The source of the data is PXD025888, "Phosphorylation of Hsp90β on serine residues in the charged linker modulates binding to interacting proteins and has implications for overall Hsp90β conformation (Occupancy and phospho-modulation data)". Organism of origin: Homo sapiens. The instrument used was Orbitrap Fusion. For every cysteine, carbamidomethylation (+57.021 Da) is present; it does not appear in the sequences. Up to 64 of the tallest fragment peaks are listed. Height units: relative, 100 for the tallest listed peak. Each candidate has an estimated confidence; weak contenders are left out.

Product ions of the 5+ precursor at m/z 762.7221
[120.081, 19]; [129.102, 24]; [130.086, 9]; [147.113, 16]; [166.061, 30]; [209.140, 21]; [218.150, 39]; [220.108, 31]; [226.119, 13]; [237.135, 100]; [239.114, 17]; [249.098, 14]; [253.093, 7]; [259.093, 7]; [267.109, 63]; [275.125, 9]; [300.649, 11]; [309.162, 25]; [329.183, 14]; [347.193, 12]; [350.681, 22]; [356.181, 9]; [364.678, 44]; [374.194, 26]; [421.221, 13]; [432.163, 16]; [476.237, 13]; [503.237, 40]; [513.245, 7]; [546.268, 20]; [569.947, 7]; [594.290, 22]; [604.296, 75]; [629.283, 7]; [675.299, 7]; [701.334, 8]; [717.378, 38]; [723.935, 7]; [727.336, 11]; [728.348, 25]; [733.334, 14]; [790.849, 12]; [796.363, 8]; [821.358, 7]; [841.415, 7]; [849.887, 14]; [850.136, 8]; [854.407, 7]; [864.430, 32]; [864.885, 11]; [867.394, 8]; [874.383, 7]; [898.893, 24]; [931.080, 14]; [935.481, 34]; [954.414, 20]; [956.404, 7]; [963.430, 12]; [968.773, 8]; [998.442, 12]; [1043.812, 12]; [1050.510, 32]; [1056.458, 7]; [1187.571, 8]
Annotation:
- y1, 147.11
- y2, 218.15
- y3, 347.19
- y4, 476.24
- y6, 604.30
- y7, 717.38
- y9, 935.48
- y10, 1050.51
- y11, 1187.57
- y11++, 594.29
- y13++, 733.33
- y14++, 790.85
- b2, 237.14
- b3, 374.19
- b4, 503.24
- b5++, 300.65
- b6, 728.35
- b6++, 364.68
- b7++, 421.22
- y1-H2O, 129.10
- y1-NH3, 130.09
- y3-H2O, 329.18
- y7-NH3++, 350.68
- y16-H3PO4++, 898.89
- y18-H3PO4++, 998.44
- b3-H2O, 356.18
- b9-H3PO4++, 513.25
- a2, 209.14
- internal PQ, 226.12
- internal HE-CO, 239.11
- internal HE-H2O, 249.10
- internal DH, 253.09
- internal EE, 259.09
- internal HE, 267.11
- internal HH, 275.13
- F immonium, 120.08
Candidate: VHHEPQLS[Phospho]DKVHNDAQS[Phospho]FDYDHDAFLGAEEAK
ID confidence: firm
Formula: C159H231N45O61P2 | Theoretical neutral mass: 3808.5832 Da | Error: -2.4 ppm | Intensity explained: 71% | From protein: Calumenin (CALU, O43852) | Protein's organism: Homo sapiens | Neutral mass: 3808.574 Da